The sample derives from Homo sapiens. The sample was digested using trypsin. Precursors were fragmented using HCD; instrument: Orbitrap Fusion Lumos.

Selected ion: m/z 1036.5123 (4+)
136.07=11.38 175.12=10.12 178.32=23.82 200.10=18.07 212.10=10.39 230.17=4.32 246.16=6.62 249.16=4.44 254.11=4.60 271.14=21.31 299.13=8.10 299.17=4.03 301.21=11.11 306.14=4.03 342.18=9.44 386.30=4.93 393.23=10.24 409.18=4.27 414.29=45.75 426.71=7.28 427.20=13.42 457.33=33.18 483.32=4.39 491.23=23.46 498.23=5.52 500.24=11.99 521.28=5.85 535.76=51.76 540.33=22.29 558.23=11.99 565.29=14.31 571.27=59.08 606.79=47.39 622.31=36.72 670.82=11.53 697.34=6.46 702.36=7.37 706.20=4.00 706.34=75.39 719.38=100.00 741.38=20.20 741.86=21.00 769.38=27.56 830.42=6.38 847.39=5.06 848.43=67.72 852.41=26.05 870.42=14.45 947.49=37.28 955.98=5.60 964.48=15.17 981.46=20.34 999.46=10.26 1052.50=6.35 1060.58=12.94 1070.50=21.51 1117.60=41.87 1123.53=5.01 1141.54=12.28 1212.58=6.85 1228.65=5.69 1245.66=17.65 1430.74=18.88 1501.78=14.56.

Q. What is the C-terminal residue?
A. Arginine (R).

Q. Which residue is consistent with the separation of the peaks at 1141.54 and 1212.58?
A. Here the gap is 71.04, a match for alanine (A) with its residue mass of 71.04.

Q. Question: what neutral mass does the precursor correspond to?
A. (m/z − 1.00728) × 4 = 4142.020 Da.

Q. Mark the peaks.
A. Y immonium at 136.07; y1+ at 175.12; int AQ at 200.10; int PN at 212.10; tag ion at 230.17; y2+ at 246.16; int AAQ at 271.14; int PNS at 299.13; int QGL at 299.17; b1+ at 301.21; int GFT at 306.14; int AAAQ at 342.18; a2+ at 386.30; y3+ at 393.23; b2+ at 414.29; int PNSQ at 427.20; int PNSQA at 498.23; y4+ at 521.28; b3+ at 565.29; b4+ at 622.31; y6-NH3+ at 702.36; y6+ at 719.38; a5+ at 741.38; b5+ at 769.38; y7-H2O+ at 830.42; y7+ at 848.43; b6-H2O+ at 852.41; b6+ at 870.42; y8+ at 947.49; y18-NH3++ at 955.98; y18++ at 964.48; b7-H2O+ at 981.46; b7+ at 999.46; b8-H2O+ at 1052.50; y9+ at 1060.58; b8+ at 1070.50; y10+ at 1117.60; b9-H2O+ at 1123.53; b9+ at 1141.54; b10+ at 1212.58; y11+ at 1245.66; y13+ at 1430.74; y14+ at 1501.78

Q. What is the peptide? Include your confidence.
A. [+229.1629]-ALC[+47.9847]GFTEAAAQAAYLVGVSDPNSQAGQQGLVEPTQFAR [0.90]